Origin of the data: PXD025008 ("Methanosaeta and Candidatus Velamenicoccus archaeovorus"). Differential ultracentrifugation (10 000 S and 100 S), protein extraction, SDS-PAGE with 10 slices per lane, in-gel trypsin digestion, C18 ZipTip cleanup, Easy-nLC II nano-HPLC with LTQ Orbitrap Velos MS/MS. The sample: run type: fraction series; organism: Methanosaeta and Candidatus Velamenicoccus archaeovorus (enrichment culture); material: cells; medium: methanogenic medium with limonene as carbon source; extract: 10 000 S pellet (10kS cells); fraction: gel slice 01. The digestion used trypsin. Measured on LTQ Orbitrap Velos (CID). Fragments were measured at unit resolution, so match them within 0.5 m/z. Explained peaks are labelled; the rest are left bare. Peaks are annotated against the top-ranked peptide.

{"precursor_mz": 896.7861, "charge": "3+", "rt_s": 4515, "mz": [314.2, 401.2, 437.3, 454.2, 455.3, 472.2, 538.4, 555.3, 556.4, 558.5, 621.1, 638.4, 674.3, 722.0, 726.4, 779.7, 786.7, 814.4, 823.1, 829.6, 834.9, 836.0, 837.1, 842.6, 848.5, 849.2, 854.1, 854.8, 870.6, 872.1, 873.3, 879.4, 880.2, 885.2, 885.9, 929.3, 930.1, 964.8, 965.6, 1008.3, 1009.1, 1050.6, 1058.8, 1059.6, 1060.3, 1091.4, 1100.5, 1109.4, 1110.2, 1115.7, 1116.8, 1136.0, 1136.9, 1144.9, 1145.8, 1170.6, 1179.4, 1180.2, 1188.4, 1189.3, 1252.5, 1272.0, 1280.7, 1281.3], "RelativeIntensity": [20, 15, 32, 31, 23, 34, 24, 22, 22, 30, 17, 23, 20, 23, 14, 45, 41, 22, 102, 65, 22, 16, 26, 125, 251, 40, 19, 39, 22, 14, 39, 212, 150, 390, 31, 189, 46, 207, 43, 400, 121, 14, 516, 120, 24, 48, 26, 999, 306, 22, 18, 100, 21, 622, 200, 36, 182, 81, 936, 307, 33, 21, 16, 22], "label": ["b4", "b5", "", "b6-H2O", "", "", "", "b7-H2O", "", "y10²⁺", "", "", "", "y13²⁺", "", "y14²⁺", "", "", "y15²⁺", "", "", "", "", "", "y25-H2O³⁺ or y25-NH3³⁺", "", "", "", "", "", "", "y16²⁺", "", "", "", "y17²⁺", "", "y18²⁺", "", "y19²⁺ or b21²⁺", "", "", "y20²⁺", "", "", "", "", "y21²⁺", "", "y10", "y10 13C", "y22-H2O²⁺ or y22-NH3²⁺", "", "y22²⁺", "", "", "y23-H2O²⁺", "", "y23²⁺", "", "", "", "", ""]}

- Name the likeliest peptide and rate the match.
  GAGQSATTSAVISDIVDLGRDALEEGR (99%)

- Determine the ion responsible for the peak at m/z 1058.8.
  What appears at m/z 1058.8 is y20²⁺, namely the last 20 residues (TSAVISDIVDLGRDALEEGR), charge 2+.

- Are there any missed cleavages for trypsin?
  1: after R20.

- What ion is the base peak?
  m/z 1109.4 is labelled y21²⁺, which refers to the last 21 residues (TTSAVISDIVDLGRDALEEGR), charge 2+.

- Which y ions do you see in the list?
  y10, y13, y14, y15, y16, y17, y18, y20, y21, y22 and y23.